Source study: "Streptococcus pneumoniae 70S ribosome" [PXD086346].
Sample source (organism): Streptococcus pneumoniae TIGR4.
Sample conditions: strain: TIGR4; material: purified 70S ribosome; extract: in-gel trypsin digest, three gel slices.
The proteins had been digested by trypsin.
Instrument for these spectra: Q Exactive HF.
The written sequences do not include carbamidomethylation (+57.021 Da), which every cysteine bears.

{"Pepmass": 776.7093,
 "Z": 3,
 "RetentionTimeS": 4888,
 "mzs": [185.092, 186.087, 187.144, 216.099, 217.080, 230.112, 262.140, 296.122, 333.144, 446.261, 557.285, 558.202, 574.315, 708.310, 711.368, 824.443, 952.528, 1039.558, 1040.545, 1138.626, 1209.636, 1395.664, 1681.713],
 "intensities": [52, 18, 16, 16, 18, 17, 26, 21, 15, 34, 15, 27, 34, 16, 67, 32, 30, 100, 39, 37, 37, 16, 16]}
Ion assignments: [(1039.558, "y9"), (711.368, "y6"), (185.092, "int SP"), (1209.636, "y11"), (1138.626, "y10"), (446.261, "y4"), (574.315, "y5"), (952.528, "y8"), (558.202, "int PSEED"), (262.140, "y2"), (186.087, "int GQ"), (217.080, "int SE"), (230.112, "b3"), (216.099, "int SQ"), (557.285, "y5-NH3")]
Putative peptide: AASPSEEDFGQAVSQLHQALDK
Confidence: probable
Other candidates: nothing close
Precursor mass error: +1.3 ppm
Bonds covered: 9 of 21
Organism: Streptococcus pneumoniae
Measured neutral mass: 2327.106 Da